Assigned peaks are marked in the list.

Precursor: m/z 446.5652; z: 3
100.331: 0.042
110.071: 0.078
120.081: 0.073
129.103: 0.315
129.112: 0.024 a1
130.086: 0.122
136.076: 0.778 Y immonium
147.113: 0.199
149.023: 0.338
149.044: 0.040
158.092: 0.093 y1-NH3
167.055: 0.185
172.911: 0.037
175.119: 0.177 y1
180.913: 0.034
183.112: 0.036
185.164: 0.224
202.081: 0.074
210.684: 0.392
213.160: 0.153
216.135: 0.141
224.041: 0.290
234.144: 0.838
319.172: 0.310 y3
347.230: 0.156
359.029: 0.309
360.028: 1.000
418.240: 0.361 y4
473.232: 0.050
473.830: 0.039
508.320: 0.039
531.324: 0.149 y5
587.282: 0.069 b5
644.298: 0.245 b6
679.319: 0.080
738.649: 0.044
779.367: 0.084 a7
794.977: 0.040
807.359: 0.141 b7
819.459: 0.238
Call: RSLDDGYLVGSR, 99%
Bonds covered: 6 of 11 | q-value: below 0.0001 | Protein: DNA polymerase III PolC-type (polC, P13267) | Neutral mass: 1336.674 Da | Order taken from the database: R1-D5, G10-S11

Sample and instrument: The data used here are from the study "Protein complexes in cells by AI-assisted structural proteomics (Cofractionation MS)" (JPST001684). The sample was obtained from Bacillus subtilis subsp. subtilis str. 168. Recorded for this sample: strain: 168. Enzyme used for proteolysis: trypsin. Instrument of acquisition: Q Exactive.